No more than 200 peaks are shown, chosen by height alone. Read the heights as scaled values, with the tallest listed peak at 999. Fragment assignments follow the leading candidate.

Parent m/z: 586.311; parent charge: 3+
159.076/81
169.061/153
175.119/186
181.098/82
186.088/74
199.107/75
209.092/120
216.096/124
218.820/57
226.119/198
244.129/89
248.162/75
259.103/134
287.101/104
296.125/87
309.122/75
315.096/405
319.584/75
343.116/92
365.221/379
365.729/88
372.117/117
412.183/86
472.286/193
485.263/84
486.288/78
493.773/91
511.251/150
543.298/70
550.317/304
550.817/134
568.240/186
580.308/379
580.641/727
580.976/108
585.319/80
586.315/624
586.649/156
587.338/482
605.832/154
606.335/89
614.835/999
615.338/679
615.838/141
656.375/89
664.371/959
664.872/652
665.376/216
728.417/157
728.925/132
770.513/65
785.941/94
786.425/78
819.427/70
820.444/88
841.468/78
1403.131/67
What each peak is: y1 +R 175.119 | y4 +PLS 472.286 | y6^2 +TR 365.221 | y8^2 +QE 493.773 | y9^2 +I 550.317 | y10^2 +E 614.835 | y11^2 +V 664.371 | y12^2 +K 728.417 | y13^2 +D 785.941 | y14^3 +G 543.298 | y8-NH3^2 485.263 | y10-H2O^2 605.832 | b2-H2O 169.061 | b4-H2O 412.183 | b5-H2O 511.251 | a2 159.076 | prec-H2O^3 580.308 | prec-NH3^3 580.641 | prec^3 586.315 | int(DK) 244.129 | y9^2 isotope 550.817 | prec-NH3^3 isotope 580.976 | prec^3 isotope 586.649 | y10-H2O^2 isotope 606.335 | y10^2 isotope 615.338 | y10^2 2nd isotope 615.838 | y11^2 isotope 664.872 | y11^2 2nd isotope 665.376
Candidate: EGDKVEIQETRPLSR
Reliability: near certain, 99%
Modifications: none; Cleavages seen: 10 of 14; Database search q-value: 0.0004; From protein: Small ribosomal subunit protein uS17 (rpsQ, Q1LI46); Organism: Cupriavidus metallidurans; Neutral mass: 1755.911 Da

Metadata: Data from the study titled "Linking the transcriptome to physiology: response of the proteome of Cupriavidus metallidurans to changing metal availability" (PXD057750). The sample derives from Cupriavidus metallidurans CH34. Sample conditions: medium: Tris-buffered mineral salt medium with sodium gluconate. Digest: trypsin. Measured on Orbitrap Exploris 480 (HCD).